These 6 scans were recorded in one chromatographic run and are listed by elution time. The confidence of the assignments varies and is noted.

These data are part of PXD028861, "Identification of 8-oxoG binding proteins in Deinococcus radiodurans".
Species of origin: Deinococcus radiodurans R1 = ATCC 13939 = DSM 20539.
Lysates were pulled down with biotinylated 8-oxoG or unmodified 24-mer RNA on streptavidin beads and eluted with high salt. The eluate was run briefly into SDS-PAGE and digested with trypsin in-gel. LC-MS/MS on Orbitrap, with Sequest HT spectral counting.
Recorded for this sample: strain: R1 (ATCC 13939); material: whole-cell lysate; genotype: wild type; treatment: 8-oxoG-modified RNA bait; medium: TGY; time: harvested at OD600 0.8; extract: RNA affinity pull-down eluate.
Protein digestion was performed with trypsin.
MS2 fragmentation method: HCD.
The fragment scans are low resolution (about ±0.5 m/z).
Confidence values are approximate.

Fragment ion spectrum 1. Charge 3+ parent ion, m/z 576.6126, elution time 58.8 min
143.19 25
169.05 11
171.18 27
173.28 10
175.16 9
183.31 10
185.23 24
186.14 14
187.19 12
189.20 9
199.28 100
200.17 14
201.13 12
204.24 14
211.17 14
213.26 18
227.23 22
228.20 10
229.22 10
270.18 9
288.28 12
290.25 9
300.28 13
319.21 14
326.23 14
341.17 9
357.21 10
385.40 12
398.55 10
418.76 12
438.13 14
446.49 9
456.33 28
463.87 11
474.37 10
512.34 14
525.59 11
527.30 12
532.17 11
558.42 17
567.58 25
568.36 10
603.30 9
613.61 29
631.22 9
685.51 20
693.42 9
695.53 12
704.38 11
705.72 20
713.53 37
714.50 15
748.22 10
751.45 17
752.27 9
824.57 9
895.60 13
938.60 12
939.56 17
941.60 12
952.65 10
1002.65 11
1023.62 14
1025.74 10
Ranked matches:
1. LIGTSEGEEVWAHN(deam)GK (prob. 98%)
Precursor error: -0.1 ppm
Assigned peaks: y2 = 204.24; y3 = 319.21; y4 = 456.33; y5 = 527.30; y6 = 713.53; y8 = 941.60; y14(2+) = 751.45; b2 = 227.23; b13(2+) = 705.72; a2 = 199.28; b4 or b8-18(2+) = 385.40; y6 M+1 = 714.50

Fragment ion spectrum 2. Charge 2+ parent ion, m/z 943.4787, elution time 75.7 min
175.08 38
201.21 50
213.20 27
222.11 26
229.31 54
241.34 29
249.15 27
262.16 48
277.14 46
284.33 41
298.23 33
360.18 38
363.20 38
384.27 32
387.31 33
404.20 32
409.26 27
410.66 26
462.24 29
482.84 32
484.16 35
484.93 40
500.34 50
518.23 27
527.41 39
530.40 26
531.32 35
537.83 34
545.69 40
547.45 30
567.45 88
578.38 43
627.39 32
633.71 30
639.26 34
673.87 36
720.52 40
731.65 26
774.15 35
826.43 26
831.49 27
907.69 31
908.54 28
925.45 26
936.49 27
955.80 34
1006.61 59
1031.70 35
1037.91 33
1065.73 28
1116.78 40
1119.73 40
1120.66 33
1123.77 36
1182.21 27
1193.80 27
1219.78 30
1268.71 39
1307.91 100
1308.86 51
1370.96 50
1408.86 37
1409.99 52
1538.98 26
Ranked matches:
1. VTFETGGAGSANLLYQTR picked at isotope +1 (prob. 99%)
Assigned peaks: y1 = 175.08; y3 = 404.20; y4 = 567.45; y7 = 907.69; y9 = 1065.73; y11 = 1193.80; y13 = 1307.91; y14 = 1408.86; b2 = 201.21; b5 = 578.38; y13 M+1 = 1308.86

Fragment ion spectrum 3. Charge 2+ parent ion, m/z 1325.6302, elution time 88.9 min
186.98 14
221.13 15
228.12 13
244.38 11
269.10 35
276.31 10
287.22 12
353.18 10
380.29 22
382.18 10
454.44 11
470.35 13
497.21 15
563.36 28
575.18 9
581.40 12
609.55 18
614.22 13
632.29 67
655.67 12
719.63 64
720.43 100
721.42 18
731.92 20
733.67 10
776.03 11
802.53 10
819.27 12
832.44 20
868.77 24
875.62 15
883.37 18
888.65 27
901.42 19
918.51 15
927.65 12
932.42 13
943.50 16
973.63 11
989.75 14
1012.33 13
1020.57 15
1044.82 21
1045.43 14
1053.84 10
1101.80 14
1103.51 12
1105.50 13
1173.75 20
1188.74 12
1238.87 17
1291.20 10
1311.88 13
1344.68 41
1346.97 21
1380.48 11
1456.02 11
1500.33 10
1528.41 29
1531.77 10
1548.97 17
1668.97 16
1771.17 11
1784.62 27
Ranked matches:
1. VQGYDLAGNASNVATSPTAIPVADC(cam)AS picked at isotope +1 (prob. 65%)
2. something unlisted (prob. 35%)
Assigned peaks: y7 = 719.63; y8 = 832.44; y11 = 1101.80; y12 = 1188.74; b2 = 228.12; b5 = 563.36; b9 = 918.51; b10 = 989.75; b16 = 1548.97; b9-17 = 901.42; b12-17 = 1173.75; b16-17 = 1531.77

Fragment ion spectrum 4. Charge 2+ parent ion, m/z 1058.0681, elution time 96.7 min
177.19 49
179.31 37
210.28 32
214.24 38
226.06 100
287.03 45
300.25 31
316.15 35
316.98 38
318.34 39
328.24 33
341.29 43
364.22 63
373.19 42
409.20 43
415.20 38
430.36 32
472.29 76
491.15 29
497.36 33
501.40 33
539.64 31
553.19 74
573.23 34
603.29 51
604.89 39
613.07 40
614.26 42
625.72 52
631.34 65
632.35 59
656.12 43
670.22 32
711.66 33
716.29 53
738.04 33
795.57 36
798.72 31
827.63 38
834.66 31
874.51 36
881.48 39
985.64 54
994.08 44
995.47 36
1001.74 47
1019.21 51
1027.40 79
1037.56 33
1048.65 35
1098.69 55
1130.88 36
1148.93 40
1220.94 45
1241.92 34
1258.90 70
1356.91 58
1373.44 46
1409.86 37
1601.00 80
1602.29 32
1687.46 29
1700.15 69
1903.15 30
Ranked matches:
1. LMAVVLDDQIQSVATINQR picked at isotope +1 (prob. 40%)
2. something unlisted (prob. 60%)
Assigned peaks: y5 = 631.34; y14 = 1601.00; y15 = 1700.15; b3 = 316.15; b4 = 415.20; b9 = 985.64; b10 = 1098.69; prec-18(2+) = 1048.65

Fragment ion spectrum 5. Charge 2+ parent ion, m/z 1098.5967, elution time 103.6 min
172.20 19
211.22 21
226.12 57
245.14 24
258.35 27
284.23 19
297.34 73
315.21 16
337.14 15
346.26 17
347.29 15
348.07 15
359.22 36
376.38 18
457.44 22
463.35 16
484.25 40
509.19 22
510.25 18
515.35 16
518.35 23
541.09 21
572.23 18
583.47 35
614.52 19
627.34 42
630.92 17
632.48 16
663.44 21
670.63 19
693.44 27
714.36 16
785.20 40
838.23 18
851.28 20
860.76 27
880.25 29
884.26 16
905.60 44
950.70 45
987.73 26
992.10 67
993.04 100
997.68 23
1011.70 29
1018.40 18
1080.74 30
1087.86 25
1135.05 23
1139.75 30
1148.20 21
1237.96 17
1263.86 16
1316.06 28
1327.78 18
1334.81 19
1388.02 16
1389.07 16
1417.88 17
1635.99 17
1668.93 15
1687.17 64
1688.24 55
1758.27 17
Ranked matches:
1. LVPQAPTTWNALLSAAQSAQK picked at isotope +1 (prob. 45%)
2. something unlisted (prob. 55%)
Assigned peaks: y3 = 346.26; y6 = 632.48; y16 = 1687.17; y19(2+) = 992.10; b5 = 509.19; y16-18 = 1668.93; y16 M+1 = 1688.24

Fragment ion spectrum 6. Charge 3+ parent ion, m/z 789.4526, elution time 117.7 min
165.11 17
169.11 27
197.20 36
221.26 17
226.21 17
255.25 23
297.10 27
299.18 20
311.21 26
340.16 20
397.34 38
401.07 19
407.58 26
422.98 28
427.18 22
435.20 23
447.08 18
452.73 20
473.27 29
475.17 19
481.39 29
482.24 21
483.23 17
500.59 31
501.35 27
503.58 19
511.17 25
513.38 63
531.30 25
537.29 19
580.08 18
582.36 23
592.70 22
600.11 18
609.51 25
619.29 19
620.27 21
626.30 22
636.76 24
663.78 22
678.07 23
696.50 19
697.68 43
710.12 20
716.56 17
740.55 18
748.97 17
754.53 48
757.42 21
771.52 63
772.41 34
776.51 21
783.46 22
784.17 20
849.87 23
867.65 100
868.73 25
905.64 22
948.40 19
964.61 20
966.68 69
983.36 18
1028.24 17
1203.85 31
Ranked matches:
1. GQGLLLAM(ox)QFQPVVGLALPGAIR picked at isotope +1 (prob. 85%)
2. something unlisted (prob. 15%)
Assigned peaks: y5 = 513.38; y7 = 697.68; y9 = 867.65; y10 = 966.68; b11 = 1203.85; y6-17 = 609.51; b2-17 = 169.11; b3-17 = 226.21; b6 or y12(2+) = 582.36; y9 M+1 = 868.73